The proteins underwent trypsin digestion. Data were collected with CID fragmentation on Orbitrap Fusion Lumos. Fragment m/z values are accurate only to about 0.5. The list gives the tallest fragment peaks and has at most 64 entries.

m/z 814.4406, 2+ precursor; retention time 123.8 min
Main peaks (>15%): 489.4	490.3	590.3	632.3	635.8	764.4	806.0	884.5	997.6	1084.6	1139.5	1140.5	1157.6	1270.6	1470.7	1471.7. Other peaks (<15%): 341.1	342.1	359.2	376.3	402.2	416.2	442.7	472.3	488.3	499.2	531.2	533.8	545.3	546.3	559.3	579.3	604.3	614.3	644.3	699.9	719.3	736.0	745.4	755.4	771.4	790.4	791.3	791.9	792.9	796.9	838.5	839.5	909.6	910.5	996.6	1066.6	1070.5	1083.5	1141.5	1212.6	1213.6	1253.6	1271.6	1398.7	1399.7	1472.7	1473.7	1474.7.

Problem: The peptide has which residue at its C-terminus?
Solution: K (lysine).

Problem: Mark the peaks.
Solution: 359.2 -> y1-NH3, 376.3 -> y1, 416.2 -> b1, 472.3 -> y2-NH3, 489.4 -> y2, 490.3 -> y2 isotope, 499.2 -> y7(2+), 545.3 -> b2, 614.3 -> b3-H2O, 632.3 -> b3, 719.3 -> b4, 790.4 -> b5, 838.5 -> y5, 909.6 -> y6, 1066.6 -> y8-NH3, 1083.5 -> y8, 1139.5 -> b8, 1212.6 -> y9

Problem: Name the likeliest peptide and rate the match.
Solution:
  [+229.1629]-WESSASFDLK[+229.1629]	99%

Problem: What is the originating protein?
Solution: Rho guanine nucleotide exchange factor 18 (ARHGEF18, Q6ZSZ5), residues 1259 to 1268.

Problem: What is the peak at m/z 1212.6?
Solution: The signal at m/z 1212.6 is annotated y9: the last 9 residues (ESSASFDLK), charge 1+.